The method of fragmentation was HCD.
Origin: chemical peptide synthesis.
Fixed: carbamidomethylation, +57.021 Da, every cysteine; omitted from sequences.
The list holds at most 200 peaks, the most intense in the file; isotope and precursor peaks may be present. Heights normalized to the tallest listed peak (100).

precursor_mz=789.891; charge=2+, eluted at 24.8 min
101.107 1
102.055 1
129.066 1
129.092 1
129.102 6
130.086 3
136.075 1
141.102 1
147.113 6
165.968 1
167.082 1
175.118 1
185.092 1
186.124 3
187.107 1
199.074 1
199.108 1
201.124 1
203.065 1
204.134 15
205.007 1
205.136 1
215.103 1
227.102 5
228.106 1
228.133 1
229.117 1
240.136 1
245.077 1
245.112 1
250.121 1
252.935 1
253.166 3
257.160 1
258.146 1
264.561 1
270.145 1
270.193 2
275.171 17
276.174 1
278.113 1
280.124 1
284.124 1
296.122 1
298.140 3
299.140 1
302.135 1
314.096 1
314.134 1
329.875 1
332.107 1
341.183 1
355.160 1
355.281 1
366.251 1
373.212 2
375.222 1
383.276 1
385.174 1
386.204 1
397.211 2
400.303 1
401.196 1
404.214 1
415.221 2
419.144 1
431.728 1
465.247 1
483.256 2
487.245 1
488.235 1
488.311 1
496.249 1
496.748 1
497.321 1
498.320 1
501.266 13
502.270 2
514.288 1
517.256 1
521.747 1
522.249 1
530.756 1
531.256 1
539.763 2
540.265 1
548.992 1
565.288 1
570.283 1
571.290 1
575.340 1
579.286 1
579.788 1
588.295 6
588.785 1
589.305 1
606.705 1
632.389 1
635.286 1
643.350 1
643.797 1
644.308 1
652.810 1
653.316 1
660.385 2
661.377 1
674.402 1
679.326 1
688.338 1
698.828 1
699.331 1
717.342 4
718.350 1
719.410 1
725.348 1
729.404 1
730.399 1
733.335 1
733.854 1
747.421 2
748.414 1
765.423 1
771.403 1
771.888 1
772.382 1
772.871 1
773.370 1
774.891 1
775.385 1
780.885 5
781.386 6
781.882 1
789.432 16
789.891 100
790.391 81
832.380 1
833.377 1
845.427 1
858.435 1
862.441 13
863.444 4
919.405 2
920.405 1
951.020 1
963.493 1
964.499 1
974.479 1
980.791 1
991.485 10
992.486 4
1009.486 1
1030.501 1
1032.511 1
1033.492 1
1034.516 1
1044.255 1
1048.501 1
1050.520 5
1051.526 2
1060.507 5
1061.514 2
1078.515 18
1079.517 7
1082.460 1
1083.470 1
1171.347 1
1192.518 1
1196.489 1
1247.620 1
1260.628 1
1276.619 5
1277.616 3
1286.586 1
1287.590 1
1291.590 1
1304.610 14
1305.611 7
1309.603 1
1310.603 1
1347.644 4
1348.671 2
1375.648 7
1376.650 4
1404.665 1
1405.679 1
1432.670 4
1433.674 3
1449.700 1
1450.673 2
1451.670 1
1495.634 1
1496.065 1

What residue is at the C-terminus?
Residue: lysine (K).

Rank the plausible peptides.
IRLNYSDESPEAGK
Match probability: 99%

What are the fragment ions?
789.891 -> precursor 2+, 790.391 -> precursor 2+ isotope, 1078.515 -> b9, 275.171 -> y3, 204.134 -> y2, 1304.610 -> b11, 862.441 -> b7, 501.266 -> y5, 991.485 -> b8, 1079.517 -> b9 isotope, 1305.611 -> b11 isotope, 1375.648 -> b12, 129.102 -> y1-H2O, 588.295 -> y6, 147.113 -> y1, 781.386 -> precursor-NH3 2+, 1050.520 -> a9, 1060.507 -> b9-H2O, 1276.619 -> a11, 780.885 -> precursor-H2O 2+, 227.102 -> int(PE), 1432.670 -> b13, 863.444 -> b7 isotope, 992.486 -> b8 isotope, 1376.650 -> b12 isotope, 717.342 -> y7, 298.140 -> int(PEA), 186.124 -> y2-H2O, 1433.674 -> b13 isotope, 253.166 -> b2-NH3, 1277.616 -> a11 isotope, 130.086 -> y1-NH3, 1061.514 -> b9-H2O isotope, 502.270 -> y5 isotope, 919.405 -> y9, 1051.526 -> a9 isotope, 483.256 -> y5-H2O, 539.763 -> b9 2+, 747.421 -> b6, 270.193 -> b2, 660.385 -> b5, 963.493 -> a8, 404.214 -> y4, 530.756 -> b9-H2O 2+, 199.108 -> int(PE-CO), 497.321 -> b4, 781.882 -> precursor-NH3 2+ isotope, 355.160 -> int(PEAG), 276.174 -> y3 isotope, 314.134 -> int(ESP), 652.810 -> b11 2+, 1082.460 -> y10, 718.350 -> y7 isotope, 699.331 -> y7-H2O, 632.389 -> a5, 386.204 -> y4-H2O, 579.286 -> b10-H2O 2+, 531.256 -> b9-H2O 2+ isotope, 187.107 -> y2-NH3, 653.316 -> b11 2+ isotope, 920.405 -> y9 isotope, 496.249 -> b8 2+, 385.174 -> int(SPEA), 540.265 -> b9 2+ isotope, 257.160 -> y3-H2O, 205.136 -> y2 isotope, 570.283 -> y6-H2O, 258.146 -> y3-NH3, 643.350 -> b5-NH3, 964.499 -> a8 isotope, 431.728 -> b7 2+, 185.092 -> int(SP), 299.140 -> int(PEA) isotope, 487.245 -> b8-H2O 2+, 729.404 -> b6-H2O, 245.077 -> int(DE), 296.122 -> int(ESP-H2O), 383.276 -> b3, 136.075 -> Y immonium, 579.788 -> b10-H2O 2+ isotope, 496.748 -> b8 2+ isotope, 1083.470 -> y10 isotope, 679.326 -> b12-H2O 2+, 101.107 -> K immonium, 1291.590 -> y12-H2O, 203.065 -> int(SD), 228.133 -> int(LN), 129.066 -> int(AG), 419.144 -> int(SDES), 167.082 -> int(SP-H2O), 278.113 -> int(NY), 498.320 -> b4 isotope, 332.107 -> int(SDE), 314.096 -> int(SDE-H2O), 366.251 -> b3-NH3, 250.121 -> int(NY-CO), 228.106 -> int(PE) isotope, 571.290 -> y6-H2O isotope, 355.281 -> a3, 102.055 -> E immonium